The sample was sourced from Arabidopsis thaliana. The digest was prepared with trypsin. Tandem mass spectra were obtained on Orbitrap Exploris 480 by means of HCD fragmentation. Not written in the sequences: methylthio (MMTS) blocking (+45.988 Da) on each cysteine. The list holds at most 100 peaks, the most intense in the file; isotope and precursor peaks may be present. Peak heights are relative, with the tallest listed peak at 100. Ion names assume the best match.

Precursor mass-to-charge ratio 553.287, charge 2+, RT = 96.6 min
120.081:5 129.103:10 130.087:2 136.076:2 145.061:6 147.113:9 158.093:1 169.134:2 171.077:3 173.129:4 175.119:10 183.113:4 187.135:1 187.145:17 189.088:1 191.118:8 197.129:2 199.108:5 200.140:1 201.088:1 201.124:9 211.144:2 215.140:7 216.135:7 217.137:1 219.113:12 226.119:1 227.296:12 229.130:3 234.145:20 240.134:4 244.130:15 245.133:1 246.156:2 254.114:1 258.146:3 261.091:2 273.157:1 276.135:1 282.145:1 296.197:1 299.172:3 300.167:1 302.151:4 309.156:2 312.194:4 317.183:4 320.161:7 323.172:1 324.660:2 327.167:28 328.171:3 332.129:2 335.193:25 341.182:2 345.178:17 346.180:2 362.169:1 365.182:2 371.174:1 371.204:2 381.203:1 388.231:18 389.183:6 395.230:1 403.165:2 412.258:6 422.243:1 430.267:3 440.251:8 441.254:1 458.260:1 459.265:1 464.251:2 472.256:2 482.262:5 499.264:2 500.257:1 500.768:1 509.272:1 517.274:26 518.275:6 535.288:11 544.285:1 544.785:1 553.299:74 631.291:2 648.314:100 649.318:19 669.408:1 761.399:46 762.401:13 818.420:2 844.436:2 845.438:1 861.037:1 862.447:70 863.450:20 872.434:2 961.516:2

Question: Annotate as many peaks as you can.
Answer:
  175.119 y1 +R
  246.156 y2 +A
  388.231 y4 +AA
  517.274 y5 +E
  648.314 y6 +M
  324.660 y6^2
  761.399 y7 +I
  381.203 y7^2
  862.447 y8 +T
  961.516 y9 +V
  145.061 b2 +SG
  244.130 b3 +V
  345.178 b4 +T
  458.260 b5 +I
  158.093 y1-NH3
  229.130 y2-NH3
  300.167 y3-NH3
  371.204 y4-NH3
  499.264 y5-H2O
  631.291 y6-NH3
  844.436 y8-H2O
  472.256 y9-H2O^2
  500.768 y10-H2O^2
  226.119 b3-H2O
  327.167 b4-H2O
  440.251 b5-H2O
  216.135 a3
  317.183 a4
  430.267 a5
  544.285 precursor-H2O^2
  173.129 internal-VT-CO
  183.113 internal-VT-H2O
  187.145 internal-TI-CO
  197.129 internal-TI-H2O
  201.088 internal-EA
  201.124 internal-VT
  215.140 internal-TI
  217.137 internal-IM-CO
  240.134 internal-GVT-H2O
  245.133 internal-IM
  258.146 internal-GVT
  261.091 internal-ME
  328.171 internal-TIM-H2O
  332.129 internal-MEA
  346.180 internal-TIM
  403.165 internal-MEAA
  441.254 b5-H2O iso1
  518.275 y5 iso1
  544.785 precursor-H2O^2 iso1
  649.318 y6 iso1
  762.401 y7 iso1
  845.438 y8-H2O iso1
  863.450 y8 iso1

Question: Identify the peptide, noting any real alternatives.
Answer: SGVTIMEAAAR
Estimated confidence: confident

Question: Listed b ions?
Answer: b2, b3, b4 and b5.

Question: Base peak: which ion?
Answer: That peak, m/z 648.314, is y6: the last 6 residues (MEAAAR), charge 1+.

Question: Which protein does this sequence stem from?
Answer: Methylcrotonoyl-CoA carboxylase subunit alpha, mitochondrial (MCCA, Q42523), residues 98 to 108 (shared; other genes: 2).